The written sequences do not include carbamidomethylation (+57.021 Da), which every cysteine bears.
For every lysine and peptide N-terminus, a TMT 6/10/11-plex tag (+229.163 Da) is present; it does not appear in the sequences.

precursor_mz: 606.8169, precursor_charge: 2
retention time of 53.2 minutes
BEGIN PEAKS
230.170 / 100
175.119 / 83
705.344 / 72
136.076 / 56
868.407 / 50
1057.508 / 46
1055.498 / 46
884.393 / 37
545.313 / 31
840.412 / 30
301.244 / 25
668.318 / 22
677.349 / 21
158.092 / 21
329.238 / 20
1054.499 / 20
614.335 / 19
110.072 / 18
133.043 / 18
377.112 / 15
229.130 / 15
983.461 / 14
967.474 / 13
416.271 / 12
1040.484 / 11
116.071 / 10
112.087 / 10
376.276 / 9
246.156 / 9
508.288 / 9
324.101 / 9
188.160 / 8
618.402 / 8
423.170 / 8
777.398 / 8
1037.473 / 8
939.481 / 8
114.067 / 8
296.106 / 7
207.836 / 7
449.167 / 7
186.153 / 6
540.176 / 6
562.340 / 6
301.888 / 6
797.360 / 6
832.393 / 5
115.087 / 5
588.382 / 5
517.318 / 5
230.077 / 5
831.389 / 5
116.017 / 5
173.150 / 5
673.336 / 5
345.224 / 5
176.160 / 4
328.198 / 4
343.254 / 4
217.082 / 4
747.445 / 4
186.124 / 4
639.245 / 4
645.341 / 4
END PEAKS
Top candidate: VSECYVAR [almost certain, 99%]
Mods: only the fixed ones
Molecular formula: C49[13C]4H86N13[15N]O16S
Intensity explained: 69%
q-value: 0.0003
Source protein: Titin (Ttn, A2ASS6)
Position in protein: 26382-26389
Observed mass: 1211.619 Da
Order not shown by the fragments: none
Identified fragments:
175.119,y1
246.156,y2
345.224,y3
508.288,y4
668.318,y5
797.360,y6
884.393,y7
329.238,b1
416.271,b2
545.313,b3
705.344,b4
868.407,b5
967.474,b6
158.092,y1-NH3
229.130,y2-NH3
328.198,y3-NH3
301.244,a1
517.318,a3
677.349,a4
840.412,a5
939.481,a6
217.082,int SE
296.106,int CY-CO
324.101,int CY
377.112,int SEC
423.170,int CYV
540.176,int SECY
112.087,immonium R-NH3
133.043,immonium C(cam)
136.076,immonium Y
230.170,intact tag

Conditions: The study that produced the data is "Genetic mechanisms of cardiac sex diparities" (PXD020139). Origin (species): Mus musculus. Conditions of this sample: material: heart; mixed conditions: sexes and strains or genotypes in one TMT set; fraction: 3. The protease used was trypsin. Precursors were fragmented using HCD; instrument: Q Exactive HF.